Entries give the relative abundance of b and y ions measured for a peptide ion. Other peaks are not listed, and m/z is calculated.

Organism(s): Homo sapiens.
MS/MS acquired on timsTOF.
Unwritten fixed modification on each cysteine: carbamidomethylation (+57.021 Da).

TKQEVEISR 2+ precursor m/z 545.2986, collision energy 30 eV
[860.447:100] (y7)
[586.320:58] (b5)
[732.389:45] (y6)
[358.208:42] (b3)
[603.346:27] (y5)
[230.150:26] (b2)
[504.278:22] (y4)
[828.446:20] (b7)
[262.151:18] (y2)
[487.251:18] (b4)
[715.362:15] (b6)
[375.235:10] (y3)

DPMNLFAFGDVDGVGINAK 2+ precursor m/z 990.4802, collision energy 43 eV
[571.254:100] (b5)
[332.193:56] (y3)
[458.170:44] (b4)
[936.428:41] (b8)
[789.360:39] (b7)
[872.484:30] (y9)
[445.277:28] (y4)
[344.127:27] (b3)
[1478.662:26] (b14)
[1044.532:25] (y11)
[502.298:24] (y5)
[1191.600:24] (y12)
[213.087:23] (b2)
[1262.638:23] (y13)
[601.367:22] (y6)
[1409.706:22] (y14)
[1648.768:21] (b16)
[993.450:20] (b9)
[718.323:20] (b6)
[1207.545:19] (b11)
[658.388:19] (y7)
[773.415:16] (y8)
[1322.572:14] (b12)
[1522.790:14] (y15)
[1108.477:12] (b10)
[1379.594:12] (b13)
[987.511:10] (y10)
[1636.833:9] (y16)

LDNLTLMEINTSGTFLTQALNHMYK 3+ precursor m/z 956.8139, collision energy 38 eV
[1100.032:100] (y19++)
[1157.587:84] (b10)
[969.991:83] (y17++)
[683.353:57] (y11++)
[805.403:55] (y6)
[801.417:53] (b7)
[578.276:52] (y4)
[343.161:48] (b3)
[856.427:48] (y15++)
[930.460:48] (b8)
[1320.662:48] (y23++)
[913.449:47] (y16++)
[1207.098:47] (y21++)
[553.277:40] (y9++)
[1156.574:40] (y20++)
[1263.640:40] (y22++)
[1034.512:39] (y18++)
[456.245:35] (b4)
[876.440:34] (y7)
[1214.612:32] (b22++)
[557.293:29] (b5)
[1043.544:23] (b9)
[1105.546:23] (y9)
[670.377:21] (b6)
[1004.498:20] (y8)

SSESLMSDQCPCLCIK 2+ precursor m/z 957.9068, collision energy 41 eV
[420.228:100] (y3)
[950.426:71] (y7)
[693.342:65] (y5)
[790.395:58] (y6)
[965.388:56] (b9)
[1280.543:56] (y10)
[837.329:48] (b8)
[504.230:40] (b5)
[635.271:38] (b6)
[533.312:37] (y4)
[722.303:34] (b7)
[1193.511:34] (y9)
[391.146:32] (b4)
[1125.419:28] (b10)
[1411.584:25] (y11)
[1078.484:20] (y8)

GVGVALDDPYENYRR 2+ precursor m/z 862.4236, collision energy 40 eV
[727.362:100] (b8)
[1411.660:78] (y11)
[612.335:64] (b7)
[997.485:62] (y7)
[1112.512:55] (y8)
[497.308:46] (b6)

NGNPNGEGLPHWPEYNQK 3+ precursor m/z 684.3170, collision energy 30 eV
[552.278:100] (y4)
[883.418:100] (y15++)
[684.838:91] (y11++)
[681.320:85] (y5)
[777.870:79] (y13++)
[286.115:69] (b3)
[964.452:64] (y7)
[778.373:56] (y6)
[1198.564:44] (y9)

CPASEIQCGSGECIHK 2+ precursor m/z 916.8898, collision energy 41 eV
[284.172:100] (y2)
[545.202:90] (b5)
[557.286:89] (y4)
[1090.429:84] (b10)
[658.286:80] (b6)
[786.345:76] (b7)
[1504.652:74] (y13)
[830.383:64] (y7)
[416.160:59] (b4)
[743.350:55] (y6)
[1047.435:53] (y9)
[887.404:52] (y8)
[946.376:50] (b8)
[1175.493:39] (y10)
[1288.577:30] (y11)

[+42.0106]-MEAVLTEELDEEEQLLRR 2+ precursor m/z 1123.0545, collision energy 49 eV
[687.338:100] (b6)
[374.138:76] (b3)
[473.206:76] (b4)
[1072.575:57] (y8)
[586.291:22] (b5)

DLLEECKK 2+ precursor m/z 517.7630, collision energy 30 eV
[693.324:100] (y5)
[806.408:56] (y6)
[564.281:20] (y4)
[275.208:18] (y2)
[471.245:17] (b4)
[342.202:16] (b3)
[229.118:14] (b2)
[435.238:14] (y3)
[760.318:11] (b6)
[600.288:11] (b5)
[919.492:7] (y7)
[888.413:4] (b7)

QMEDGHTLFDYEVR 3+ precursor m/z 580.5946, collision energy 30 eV
[274.187:100] (y2)
[618.804:96] (y10++)
[283.650:72] (y4++)
[941.473:69] (y7)
[828.389:65] (y6)
[590.293:64] (y9++)
[806.359:64] (y13++)
[400.156:56] (b7++)
[799.304:55] (b7)
[566.293:53] (y4)
[676.318:44] (y11++)
[912.388:37] (b8)
[1042.520:37] (y8)
[681.320:36] (y5)
[403.230:32] (y3)
[740.839:30] (y12++)
[698.256:27] (b6)

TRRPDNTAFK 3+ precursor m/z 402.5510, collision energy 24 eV
[456.736:100] (b8++)
[313.672:80] (b5++)
[294.181:62] (y2)
[530.270:60] (b9++)
[421.217:60] (b7++)
[841.427:58] (b7)
[365.218:41] (y3)
[792.389:40] (y7)
[511.310:33] (b4)
[580.309:29] (y5)

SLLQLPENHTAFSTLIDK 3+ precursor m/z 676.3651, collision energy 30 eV
[736.873:100] (y13++)
[676.388:80] (y6)
[676.354:68] (b12++)
[623.825:60] (y11++)
[555.350:58] (b5)
[895.488:57] (b8)
[793.415:55] (y14++)
[857.444:55] (y15++)
[913.986:51] (y16++)
[894.493:49] (y8)
[262.140:42] (y2)
[516.777:35] (b9++)
[442.266:32] (b4)
[314.207:16] (b3)
[375.224:13] (y3)

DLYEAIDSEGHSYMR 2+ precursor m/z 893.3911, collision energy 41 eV
[592.261:100] (b5)
[306.159:98] (y2)
[229.118:96] (b2)
[966.410:71] (y8)
[1265.558:68] (y11)
[469.223:50] (y3)
[556.255:45] (y4)
[879.378:39] (y7)
[750.335:35] (y6)
[1081.437:32] (y9)
[1394.600:29] (y12)
[1194.521:28] (y10)
[521.224:24] (b4)

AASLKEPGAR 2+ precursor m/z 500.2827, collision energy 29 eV
[657.368:100] (y6)
[400.230:96] (y4)
[529.273:68] (y5)
[600.335:42] (b6)
[857.484:36] (y8)
[770.452:35] (y7)
[230.114:31] (b3)
[343.198:27] (b4)
[471.293:26] (b5)
[825.446:22] (b9)
[928.521:20] (y9)
[754.409:17] (b8)
[303.178:13] (y3)